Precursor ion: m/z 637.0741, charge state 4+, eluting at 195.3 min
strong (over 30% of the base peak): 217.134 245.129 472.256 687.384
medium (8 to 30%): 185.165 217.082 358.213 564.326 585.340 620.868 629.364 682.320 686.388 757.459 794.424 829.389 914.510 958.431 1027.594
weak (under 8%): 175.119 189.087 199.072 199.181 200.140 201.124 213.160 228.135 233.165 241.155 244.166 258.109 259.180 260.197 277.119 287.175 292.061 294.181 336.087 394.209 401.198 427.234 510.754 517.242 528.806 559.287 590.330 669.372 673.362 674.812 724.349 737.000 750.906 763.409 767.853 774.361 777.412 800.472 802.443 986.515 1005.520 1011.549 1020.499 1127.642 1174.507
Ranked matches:
#1 GGYKEFFESEMIADALKGGSPALK [0.90]
Mods: none
Chemical formula: C115H177N27O36S
Monoisotopic mass: 2544.2570 Da
Error: +4.0 ppm
Share of listed intensity explained: 26%
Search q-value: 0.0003
Residues whose order the peaks leave open: G1-F6, D14-L16, G18-A22, L23-K24
Assigned peaks:
258.109 → internal ADA
260.197 → y(2)
517.242 → b(5)-H2O
528.806 → y(11)++
564.326 → y(12)++
620.868 → y(13)++
629.364 → y(7)
682.320 → b(6)
686.388 → y(14)++
750.906 → y(15)++
757.459 → y(8)
794.424 → y(16)++
829.389 → b(7)
958.431 → b(8)
1127.642 → y(12)
1174.507 → b(10)

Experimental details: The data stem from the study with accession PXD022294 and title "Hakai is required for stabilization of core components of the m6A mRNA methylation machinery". Sample organism: Drosophila melanogaster. Proteins were digested with trypsin. Run on Q Exactive Plus, fragmented with HCD.